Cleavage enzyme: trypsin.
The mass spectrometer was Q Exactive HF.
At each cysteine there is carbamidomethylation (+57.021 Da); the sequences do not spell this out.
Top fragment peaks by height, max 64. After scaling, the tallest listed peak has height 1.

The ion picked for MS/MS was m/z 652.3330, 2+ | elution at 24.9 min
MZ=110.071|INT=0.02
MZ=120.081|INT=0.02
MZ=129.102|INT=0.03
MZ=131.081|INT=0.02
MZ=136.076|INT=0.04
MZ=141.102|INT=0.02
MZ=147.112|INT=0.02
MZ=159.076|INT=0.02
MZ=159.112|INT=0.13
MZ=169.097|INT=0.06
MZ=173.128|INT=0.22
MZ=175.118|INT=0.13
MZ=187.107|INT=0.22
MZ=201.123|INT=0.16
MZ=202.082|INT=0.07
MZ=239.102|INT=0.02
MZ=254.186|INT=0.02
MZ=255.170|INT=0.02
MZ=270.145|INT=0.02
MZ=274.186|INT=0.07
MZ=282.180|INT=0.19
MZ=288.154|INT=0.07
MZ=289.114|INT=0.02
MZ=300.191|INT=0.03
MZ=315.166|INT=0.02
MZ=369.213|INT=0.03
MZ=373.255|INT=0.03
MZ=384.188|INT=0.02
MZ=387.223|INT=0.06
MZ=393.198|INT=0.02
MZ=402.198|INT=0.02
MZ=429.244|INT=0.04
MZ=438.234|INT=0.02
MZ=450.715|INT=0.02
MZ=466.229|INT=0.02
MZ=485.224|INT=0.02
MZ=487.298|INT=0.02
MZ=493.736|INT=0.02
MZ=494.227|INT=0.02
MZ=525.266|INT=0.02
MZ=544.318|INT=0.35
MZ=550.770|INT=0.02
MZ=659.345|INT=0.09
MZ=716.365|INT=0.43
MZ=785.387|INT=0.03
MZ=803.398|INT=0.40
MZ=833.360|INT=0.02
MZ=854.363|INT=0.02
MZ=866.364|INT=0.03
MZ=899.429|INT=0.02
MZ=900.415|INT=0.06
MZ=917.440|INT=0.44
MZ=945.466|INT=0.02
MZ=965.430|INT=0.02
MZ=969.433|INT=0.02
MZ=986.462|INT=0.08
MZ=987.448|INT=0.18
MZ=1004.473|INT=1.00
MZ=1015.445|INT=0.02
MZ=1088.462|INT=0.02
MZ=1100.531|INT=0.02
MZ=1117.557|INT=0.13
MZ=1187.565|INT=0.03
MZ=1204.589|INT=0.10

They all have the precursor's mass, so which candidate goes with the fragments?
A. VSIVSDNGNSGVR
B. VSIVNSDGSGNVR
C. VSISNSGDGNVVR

C - VSISNSGDGNVVR. Compare the matched b and y ions: 7 for A, 7 for B and 16 for C.

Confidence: 99%
Fragment assignments:
159.11: a2
169.10: b2-H2O
173.13: internal SI-CO
175.12: y1
187.11: b2
201.12: internal SI
202.08: internal SN
270.15: internal SIS-H2O
274.19: y2
282.18: b3-H2O
288.15: internal SIS
289.11: internal SNS
300.19: b3
315.17: internal ISN
369.21: b4-H2O
373.26: y3
387.22: b4
393.20: y8-H2O++
402.20: y8++
450.72: y9-NH3++
487.30: y4
493.74: y10-H2O++
494.23: y10-NH3++
544.32: y5
550.77: y11-NH3++
659.35: y6
716.37: y7
785.39: y8-H2O
803.40: y8
899.43: y9-H2O
900.42: y9-NH3
917.44: y9
986.46: y10-H2O
987.45: y10-NH3
1004.47: y10
1100.53: y11-NH3
1117.56: y11
1187.57: y12-NH3
1204.59: y12